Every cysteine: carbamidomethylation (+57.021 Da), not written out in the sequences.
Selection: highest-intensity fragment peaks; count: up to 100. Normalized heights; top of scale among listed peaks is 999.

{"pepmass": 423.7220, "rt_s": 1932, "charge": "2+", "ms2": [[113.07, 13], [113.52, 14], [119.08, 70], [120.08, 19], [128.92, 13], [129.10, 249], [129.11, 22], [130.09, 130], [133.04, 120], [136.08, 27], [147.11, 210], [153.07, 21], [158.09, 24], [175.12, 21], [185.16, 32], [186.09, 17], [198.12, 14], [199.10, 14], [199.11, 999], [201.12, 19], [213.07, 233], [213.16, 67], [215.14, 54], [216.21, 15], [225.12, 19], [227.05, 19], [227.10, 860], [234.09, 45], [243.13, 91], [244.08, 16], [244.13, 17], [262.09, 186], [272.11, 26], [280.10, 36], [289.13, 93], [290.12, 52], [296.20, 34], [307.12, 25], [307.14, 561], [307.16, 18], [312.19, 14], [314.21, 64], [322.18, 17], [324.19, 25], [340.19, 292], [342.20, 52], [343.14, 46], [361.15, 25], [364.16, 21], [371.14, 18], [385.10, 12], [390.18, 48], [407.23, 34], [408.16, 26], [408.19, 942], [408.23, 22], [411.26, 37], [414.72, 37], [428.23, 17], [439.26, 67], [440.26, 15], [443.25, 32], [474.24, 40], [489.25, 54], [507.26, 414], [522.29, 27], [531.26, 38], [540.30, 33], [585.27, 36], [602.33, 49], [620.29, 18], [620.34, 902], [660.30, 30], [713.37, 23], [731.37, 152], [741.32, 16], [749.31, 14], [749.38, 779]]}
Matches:
1) PELVTCK (prob. 99%)
Elemental formula: C36H63N9O12S
Precursor mass error: -2.6 ppm
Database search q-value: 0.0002
Precursor neutral mass: 845.429 Da
Stretches of unproven order: none
Matched peaks: y1 = 147.11 | y2 = 307.14 | y3 = 408.19 | y4 = 507.26 | y5 = 620.34 | y6 = 749.38 | b2 = 227.10 | b3 = 340.19 | b4 = 439.26 | b5 = 540.30 | y1-H2O = 129.10 | y1-NH3 = 130.09 | y2-H2O = 289.13 | y2-NH3 = 290.12 | y3-H2O = 390.18 | y4-H2O = 489.25 | y5-H2O = 602.33 | y6-H2O = 731.37 | b3-H2O = 322.18 | b5-H2O = 522.29 | a2 = 199.11 | a3 = 312.19 | a4 = 411.26 | prec-H2O^2 = 414.72 | int. LV-CO = 185.16 | int. VT = 201.12 | int. LV = 213.16 | int. EL-CO = 215.14 | int. EL-H2O = 225.12 | int. TC-CO = 234.09 | int. EL = 243.13 | int. TC-H2O = 244.08 | int. TC = 262.09 | int. LVT-H2O = 296.20 | int. LVT = 314.21 | int. ELV-H2O = 324.19 | int. ELV = 342.20 | int. VTC-H2O = 343.14 | int. VTC = 361.15 | int. ELVT = 443.25 | int. LVTC = 474.24 | Imm-C(cam) = 133.04

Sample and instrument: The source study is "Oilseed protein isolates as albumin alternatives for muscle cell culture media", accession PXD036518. The sample: organism: Glycine max; material: soybean protein isolate; extract: alkaline extraction, acid precipitation, soluble at pH 7.2, ultrafiltration 3 kDa. Proteins were proteolysed with trypsin. The spectra come from Orbitrap Exploris 480, and fragmentation was by HCD.